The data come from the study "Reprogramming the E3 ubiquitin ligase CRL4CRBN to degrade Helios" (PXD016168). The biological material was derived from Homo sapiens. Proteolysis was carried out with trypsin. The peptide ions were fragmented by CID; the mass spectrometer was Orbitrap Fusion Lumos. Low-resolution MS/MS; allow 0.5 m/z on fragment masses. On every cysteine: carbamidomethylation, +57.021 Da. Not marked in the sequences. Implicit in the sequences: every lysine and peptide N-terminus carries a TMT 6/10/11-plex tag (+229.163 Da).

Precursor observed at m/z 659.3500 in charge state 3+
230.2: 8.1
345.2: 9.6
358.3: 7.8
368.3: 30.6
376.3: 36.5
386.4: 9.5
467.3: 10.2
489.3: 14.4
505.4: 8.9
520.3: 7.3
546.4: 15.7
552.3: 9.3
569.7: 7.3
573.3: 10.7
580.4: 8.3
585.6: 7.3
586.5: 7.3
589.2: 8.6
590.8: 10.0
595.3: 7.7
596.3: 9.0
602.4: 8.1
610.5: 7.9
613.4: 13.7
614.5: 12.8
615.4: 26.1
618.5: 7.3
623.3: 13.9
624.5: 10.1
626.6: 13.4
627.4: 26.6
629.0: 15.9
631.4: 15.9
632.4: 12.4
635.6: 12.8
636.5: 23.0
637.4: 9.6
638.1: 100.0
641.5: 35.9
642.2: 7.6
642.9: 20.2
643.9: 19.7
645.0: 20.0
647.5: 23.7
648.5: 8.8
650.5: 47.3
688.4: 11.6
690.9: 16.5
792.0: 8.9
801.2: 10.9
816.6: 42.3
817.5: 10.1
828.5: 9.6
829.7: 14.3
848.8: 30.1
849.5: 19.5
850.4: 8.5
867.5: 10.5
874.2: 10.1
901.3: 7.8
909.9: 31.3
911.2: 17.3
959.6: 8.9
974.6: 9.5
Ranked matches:
#1 DDEINQQSQLAEK (0.70)
#2 something unlisted (0.30)
Observed mass: 1975.028 Da
Annotation:
230.2: 8.1 <unknown>
345.2: 9.6 <b_1>
358.3: 7.8 <y_1-H2O>
368.3: 30.6 <unknown>
376.3: 36.5 <y_1>
386.4: 9.5 <unknown>
467.3: 10.2 <unknown>
489.3: 14.4 <unknown>
505.4: 8.9 <y_2>
520.3: 7.3 <unknown>
546.4: 15.7 <unknown>
552.3: 9.3 <unknown>
569.7: 7.3 <unknown>
573.3: 10.7 <unknown>
580.4: 8.3 <b_8^2+>
585.6: 7.3 <unknown>
586.5: 7.3 <unknown>
589.2: 8.6 <b_3>
590.8: 10.0 <unknown>
595.3: 7.7 <unknown>
596.3: 9.0 <unknown>
602.4: 8.1 <unknown>
610.5: 7.9 <unknown>
613.4: 13.7 <unknown>
614.5: 12.8 <unknown>
615.4: 26.1 <unknown>
618.5: 7.3 <unknown>
623.3: 13.9 <unknown>
624.5: 10.1 <unknown>
626.6: 13.4 <unknown>
627.4: 26.6 <unknown>
629.0: 15.9 <unknown>
631.4: 15.9 <unknown>
632.4: 12.4 <unknown>
635.6: 12.8 <unknown>
636.5: 23.0 <unknown>
637.4: 9.6 <unknown>
638.1: 100.0 <y_9^2+>
641.5: 35.9 <unknown>
642.2: 7.6 <unknown>
642.9: 20.2 <unknown>
643.9: 19.7 <unknown>
645.0: 20.0 <unknown>
647.5: 23.7 <unknown>
648.5: 8.8 <unknown>
650.5: 47.3 <unknown>
688.4: 11.6 <unknown>
690.9: 16.5 <unknown>
792.0: 8.9 <unknown>
801.2: 10.9 <b_12^2+>
816.6: 42.3 <y_12^2+>
817.5: 10.1 <unknown>
828.5: 9.6 <unknown>
829.7: 14.3 <unknown>
848.8: 30.1 <unknown>
849.5: 19.5 <unknown>
850.4: 8.5 <unknown>
867.5: 10.5 <unknown>
874.2: 10.1 <unknown>
901.3: 7.8 <unknown>
909.9: 31.3 <unknown>
911.2: 17.3 <unknown>
959.6: 8.9 <unknown>
974.6: 9.5 <unknown>